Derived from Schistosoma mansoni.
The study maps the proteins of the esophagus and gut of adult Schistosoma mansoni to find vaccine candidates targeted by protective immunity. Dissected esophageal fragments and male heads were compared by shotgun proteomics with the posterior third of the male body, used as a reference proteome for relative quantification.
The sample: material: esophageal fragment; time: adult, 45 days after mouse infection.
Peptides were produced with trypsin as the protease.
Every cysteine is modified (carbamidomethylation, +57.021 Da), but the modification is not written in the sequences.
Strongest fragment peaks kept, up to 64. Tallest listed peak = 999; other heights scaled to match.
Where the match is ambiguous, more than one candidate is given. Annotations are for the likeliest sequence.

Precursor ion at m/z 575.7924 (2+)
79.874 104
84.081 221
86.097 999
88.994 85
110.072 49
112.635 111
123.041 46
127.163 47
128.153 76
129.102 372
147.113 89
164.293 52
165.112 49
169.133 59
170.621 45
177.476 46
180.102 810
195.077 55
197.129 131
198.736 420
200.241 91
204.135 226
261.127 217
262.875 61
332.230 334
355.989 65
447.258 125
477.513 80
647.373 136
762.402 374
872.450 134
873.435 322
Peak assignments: 84.081 is imm K-NH3; 86.097 is imm L/I; 129.102 is y1-H2O; 147.113 is y1; 197.129 is b2-CH4SO; 204.135 is y2; 261.127 is b2; 332.230 is y3; 447.258 is y4; 647.373 is y6; 762.402 is y7; 872.450 is y8-H2O; 873.435 is y8-NH3
Shortlist:
1. IM[Oxidation]QDSIDKGK | 99%
PTMs: oxidation on M2; Mass error: +0.2 ppm; Bonds covered: 7 of 9; Taxon: Schistosoma mansoni